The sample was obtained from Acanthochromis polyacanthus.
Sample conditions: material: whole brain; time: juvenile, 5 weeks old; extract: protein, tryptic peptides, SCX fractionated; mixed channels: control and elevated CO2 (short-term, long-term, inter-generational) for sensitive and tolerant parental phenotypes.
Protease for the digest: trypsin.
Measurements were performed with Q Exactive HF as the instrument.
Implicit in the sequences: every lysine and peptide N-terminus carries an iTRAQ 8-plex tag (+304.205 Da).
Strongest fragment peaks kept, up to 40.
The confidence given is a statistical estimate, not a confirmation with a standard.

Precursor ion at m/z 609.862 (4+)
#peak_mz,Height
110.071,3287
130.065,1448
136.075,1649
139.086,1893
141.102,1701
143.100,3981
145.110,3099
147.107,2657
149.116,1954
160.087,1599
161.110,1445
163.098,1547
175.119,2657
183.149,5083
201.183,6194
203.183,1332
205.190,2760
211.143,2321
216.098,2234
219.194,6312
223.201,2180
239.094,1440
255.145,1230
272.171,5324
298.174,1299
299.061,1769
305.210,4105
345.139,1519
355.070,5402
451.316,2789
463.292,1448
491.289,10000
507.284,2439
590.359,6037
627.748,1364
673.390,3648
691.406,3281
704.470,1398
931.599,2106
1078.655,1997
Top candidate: WVTPLSQELFNLKPR - very strong, 99%
Modified residues: only the fixed ones | Formula: C100[13C]14H182N28[15N]2O28 | Explained intensity: 40% | Backbone bonds with an ion: 8 of 14 | Taxon: Acanthochromis polyacanthus | Residues the ladder does not order: P4-L9, N11-L12
Interpreted peaks:
y1 175.119
y2-NH3 255.145
y2 272.171
internal VTP 298.174
cleaved tag 305.210
internal SQE 345.139
a1 463.292
b1 491.289
b2 590.359
b3-H2O 673.390
b3 691.406
y3 704.470
y5 931.599
y6 1078.655